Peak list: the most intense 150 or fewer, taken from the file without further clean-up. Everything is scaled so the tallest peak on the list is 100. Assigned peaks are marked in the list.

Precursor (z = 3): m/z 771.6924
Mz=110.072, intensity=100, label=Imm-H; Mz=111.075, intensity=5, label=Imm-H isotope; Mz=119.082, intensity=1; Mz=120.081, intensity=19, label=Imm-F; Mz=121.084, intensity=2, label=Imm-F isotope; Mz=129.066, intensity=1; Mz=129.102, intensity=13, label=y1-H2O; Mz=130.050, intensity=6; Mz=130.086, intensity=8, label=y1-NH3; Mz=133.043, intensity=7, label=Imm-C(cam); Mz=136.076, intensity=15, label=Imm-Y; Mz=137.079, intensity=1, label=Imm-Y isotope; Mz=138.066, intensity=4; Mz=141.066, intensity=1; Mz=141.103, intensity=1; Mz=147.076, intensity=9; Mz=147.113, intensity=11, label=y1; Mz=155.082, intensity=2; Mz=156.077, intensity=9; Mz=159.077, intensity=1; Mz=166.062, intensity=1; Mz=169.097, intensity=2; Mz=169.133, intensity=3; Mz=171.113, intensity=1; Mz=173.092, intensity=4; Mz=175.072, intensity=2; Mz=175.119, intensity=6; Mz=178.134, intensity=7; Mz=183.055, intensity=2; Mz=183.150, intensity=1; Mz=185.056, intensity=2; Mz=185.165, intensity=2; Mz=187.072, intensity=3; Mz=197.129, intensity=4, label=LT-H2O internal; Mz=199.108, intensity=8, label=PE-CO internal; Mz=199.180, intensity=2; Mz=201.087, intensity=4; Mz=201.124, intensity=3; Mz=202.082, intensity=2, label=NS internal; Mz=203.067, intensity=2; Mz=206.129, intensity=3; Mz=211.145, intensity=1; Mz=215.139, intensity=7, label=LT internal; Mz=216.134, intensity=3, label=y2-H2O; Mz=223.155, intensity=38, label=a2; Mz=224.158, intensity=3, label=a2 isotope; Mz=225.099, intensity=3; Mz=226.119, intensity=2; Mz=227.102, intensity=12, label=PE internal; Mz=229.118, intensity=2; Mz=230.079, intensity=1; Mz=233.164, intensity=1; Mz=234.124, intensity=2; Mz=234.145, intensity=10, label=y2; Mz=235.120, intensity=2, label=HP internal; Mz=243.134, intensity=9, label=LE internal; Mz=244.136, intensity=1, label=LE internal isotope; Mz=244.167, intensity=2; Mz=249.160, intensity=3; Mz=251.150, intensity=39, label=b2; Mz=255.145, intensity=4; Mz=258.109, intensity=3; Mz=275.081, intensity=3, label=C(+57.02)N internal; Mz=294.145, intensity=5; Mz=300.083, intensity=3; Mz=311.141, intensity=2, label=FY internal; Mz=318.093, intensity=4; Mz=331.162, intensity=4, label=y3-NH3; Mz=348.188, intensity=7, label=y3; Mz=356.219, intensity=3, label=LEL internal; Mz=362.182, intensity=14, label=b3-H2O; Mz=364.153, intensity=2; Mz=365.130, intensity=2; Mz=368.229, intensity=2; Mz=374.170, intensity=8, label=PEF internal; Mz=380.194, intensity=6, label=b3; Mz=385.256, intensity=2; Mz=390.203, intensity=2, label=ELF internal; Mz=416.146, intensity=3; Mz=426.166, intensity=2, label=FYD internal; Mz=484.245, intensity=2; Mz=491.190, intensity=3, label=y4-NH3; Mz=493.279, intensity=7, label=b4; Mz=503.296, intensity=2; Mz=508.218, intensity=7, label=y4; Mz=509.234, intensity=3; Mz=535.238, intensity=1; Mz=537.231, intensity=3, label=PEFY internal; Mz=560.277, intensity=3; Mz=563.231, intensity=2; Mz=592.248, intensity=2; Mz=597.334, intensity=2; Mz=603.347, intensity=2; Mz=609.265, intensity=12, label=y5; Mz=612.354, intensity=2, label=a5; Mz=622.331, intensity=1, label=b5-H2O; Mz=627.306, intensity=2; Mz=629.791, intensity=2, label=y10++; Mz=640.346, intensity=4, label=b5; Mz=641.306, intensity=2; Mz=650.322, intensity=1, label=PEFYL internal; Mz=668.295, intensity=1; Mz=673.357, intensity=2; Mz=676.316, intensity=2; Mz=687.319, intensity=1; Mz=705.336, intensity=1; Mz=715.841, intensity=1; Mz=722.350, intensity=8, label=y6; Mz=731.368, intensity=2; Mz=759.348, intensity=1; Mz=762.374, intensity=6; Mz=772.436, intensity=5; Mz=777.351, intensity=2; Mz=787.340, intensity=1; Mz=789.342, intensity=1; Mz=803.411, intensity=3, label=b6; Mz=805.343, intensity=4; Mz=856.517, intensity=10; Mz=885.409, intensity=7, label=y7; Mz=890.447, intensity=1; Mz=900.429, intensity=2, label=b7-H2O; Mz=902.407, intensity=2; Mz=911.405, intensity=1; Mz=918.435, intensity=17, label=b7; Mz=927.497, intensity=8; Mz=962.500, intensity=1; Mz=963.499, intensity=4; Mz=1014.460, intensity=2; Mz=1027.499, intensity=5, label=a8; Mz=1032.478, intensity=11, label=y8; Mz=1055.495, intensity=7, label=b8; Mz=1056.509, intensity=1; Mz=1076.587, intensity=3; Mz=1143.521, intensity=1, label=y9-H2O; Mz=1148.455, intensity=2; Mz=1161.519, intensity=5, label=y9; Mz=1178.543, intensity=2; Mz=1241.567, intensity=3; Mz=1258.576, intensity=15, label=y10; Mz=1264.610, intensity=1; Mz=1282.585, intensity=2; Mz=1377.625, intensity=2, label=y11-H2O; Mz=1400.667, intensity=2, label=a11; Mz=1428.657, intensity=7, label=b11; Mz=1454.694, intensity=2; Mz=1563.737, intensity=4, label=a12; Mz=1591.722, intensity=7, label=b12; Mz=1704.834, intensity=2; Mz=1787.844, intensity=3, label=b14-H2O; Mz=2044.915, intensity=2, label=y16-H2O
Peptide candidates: {"HLELFYDHPEFYLTC(+57.02)NSK": "99%"}
Molecular formula: C107H149N25O31S | Precursor error: -0.8 ppm | Explained intensity: 69%

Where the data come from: The study's record names Spodoptera frugiperda and Trichoplusia ni. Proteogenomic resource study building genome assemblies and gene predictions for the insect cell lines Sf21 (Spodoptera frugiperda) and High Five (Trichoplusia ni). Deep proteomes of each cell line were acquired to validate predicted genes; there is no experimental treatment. Sample details: strain: Sf21; material: cells; extract: tryptic peptides, high pH reversed-phase prefractionated; method: MaxQuant Andromeda peak list, HCD FTMS. Proteolytic enzyme: trypsin. Fragments with a clear isotope pattern were recalculated as singly charged ions.